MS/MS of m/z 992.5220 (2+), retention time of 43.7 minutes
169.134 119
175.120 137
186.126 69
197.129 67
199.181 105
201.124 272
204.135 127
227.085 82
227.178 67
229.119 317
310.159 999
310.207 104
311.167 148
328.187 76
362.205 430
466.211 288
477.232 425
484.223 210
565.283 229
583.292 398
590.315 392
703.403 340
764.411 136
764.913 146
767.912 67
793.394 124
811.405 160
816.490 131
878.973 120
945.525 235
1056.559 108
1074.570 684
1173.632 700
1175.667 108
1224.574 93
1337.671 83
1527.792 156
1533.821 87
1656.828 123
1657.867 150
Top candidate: EVVEK(+226.08)VEEIIIDGTGK
P(correct): 90%
Calculated monoisotopic mass: 1983.0234 Da | Error: +3.0 ppm | Share of listed intensity explained: 72% | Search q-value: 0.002 | Observed mass: 1983.029 Da
Assigned peaks: y2 +GK 204.135 | y4 +GT 362.205 | y5 +D 477.232 | y6 +I 590.315 | y7 +I 703.403 | y8 +I 816.490 | y9 +E 945.525 | y10 +E 1074.570 | y11 +V 1173.632 | y12 +K(+226.08) 1527.792 | y12 2+ 764.411 | b2 +EV 229.119 | b3 +V 328.187 | b5 +EK(+226.08) 811.405 | y2-H2O 186.126 | y10-H2O 1056.559 | b5-H2O 793.394 | a2 201.124 | int II-CO 199.181 | int II 227.178 | int EK(+226.08)-H2O 466.211 | int EK(+226.08) 484.223 | int VEK(+226.08)-H2O 565.283 | int VEK(+226.08) 583.292 | y12 2+ M+1 764.913

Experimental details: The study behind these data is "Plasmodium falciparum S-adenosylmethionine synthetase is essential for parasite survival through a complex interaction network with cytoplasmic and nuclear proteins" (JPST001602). The sample: organism: Plasmodium falciparum; strain: NF54; extract: streptavidin pull-down of biotinylated proteins; method: nanoLC-MS/MS Orbitrap Exploris 480 DDA positive mode. Digestion was done with trypsin. Spectra were acquired by HCD fragmentation.